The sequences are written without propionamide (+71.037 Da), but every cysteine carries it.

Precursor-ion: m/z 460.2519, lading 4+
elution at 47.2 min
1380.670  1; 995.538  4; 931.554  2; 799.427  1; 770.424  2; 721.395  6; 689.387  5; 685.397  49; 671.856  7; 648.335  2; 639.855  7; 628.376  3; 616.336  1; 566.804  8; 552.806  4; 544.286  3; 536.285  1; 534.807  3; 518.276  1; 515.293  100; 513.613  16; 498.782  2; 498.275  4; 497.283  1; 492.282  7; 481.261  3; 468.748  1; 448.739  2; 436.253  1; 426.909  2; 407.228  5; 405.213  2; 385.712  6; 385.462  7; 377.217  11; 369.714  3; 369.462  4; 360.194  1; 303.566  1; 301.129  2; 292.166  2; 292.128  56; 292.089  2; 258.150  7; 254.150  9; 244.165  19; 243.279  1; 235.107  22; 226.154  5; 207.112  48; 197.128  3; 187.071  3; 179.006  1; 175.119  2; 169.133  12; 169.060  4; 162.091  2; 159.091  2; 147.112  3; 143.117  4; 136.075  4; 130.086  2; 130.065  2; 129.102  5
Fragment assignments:
  244.165 y2
  513.613 y12+++
  639.855 y10-CH4SO++
  385.462 y12++++
  671.856 y10++
  385.712 y12++++ isotope
  721.395 y11++
  407.228 y3
  689.387 y11-CH4SO++
  129.102 y1-H2O
  226.154 y2-H2O
  169.060 b2-H2O
  136.075 imm. Y
  147.112 y1
  544.286 y4
  481.261 y11+++
  187.071 b2
  130.086 y1-NH3
  159.091 imm. W
  448.739 b8++
Putative peptide: EGIPVM(+15.99)RPLWVHYPK (0.99)
Chemical formula: C87H132N22O20S; Calculated monoisotopic mass: 1836.9709 Da; Intensity explained: 22%; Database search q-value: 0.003; From protein: Neutral alpha-glucosidase AB (GANAB, F1N6Y1); Protein positions: 743-757; Taxon: Bos taurus; Residues the ladder does not order: E1-G2, M6-P8, L9-V11

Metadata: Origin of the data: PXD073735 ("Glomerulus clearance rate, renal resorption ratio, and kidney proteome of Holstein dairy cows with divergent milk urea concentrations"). The biological source of the sample is Bos taurus. Conditions of this sample: strain: German Holstein; material: kidney cortex and medulla; medium: total mixed ration, 15% crude protein. The sample was digested using trypsin. The spectra were recorded on Q Exactive HF.